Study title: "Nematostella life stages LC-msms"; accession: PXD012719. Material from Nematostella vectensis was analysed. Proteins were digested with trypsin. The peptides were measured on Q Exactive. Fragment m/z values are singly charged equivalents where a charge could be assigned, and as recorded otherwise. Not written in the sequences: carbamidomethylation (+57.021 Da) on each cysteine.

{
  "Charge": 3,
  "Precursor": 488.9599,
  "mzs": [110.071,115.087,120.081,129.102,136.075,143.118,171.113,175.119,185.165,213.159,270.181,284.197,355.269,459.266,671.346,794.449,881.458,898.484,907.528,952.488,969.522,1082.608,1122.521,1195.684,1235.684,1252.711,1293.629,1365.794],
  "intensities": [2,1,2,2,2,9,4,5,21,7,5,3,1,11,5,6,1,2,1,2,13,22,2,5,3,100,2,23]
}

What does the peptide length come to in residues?
Its length is 14 residues.

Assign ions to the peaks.
ion	m/z
y_1+	175.119
y_4+	459.266
y_6+	671.346
y_8+	898.484
y_9+	969.522
y_10+	1082.608
y_11+	1195.684
y_12+	1252.711
y_13+	1365.794
b_2+	213.159
b_3+	270.181
y_8-NH3+	881.458
y_9-NH3+	952.488
y_12-NH3+	1235.684
a_2+	185.165
int. LG-CO	143.118
int. LG	171.113
int. LGL	284.197

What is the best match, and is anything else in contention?
VLGLLAARPDGINR
Match confidence: confident, 99%

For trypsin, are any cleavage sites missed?
No site was missed.

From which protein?
NACHT domain-containing protein (NEMVEDRAFT_v1g94204, A7RUS0), residues 558 to 571.

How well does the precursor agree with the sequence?
Calc. m/z 488.9597, error +0.4 ppm.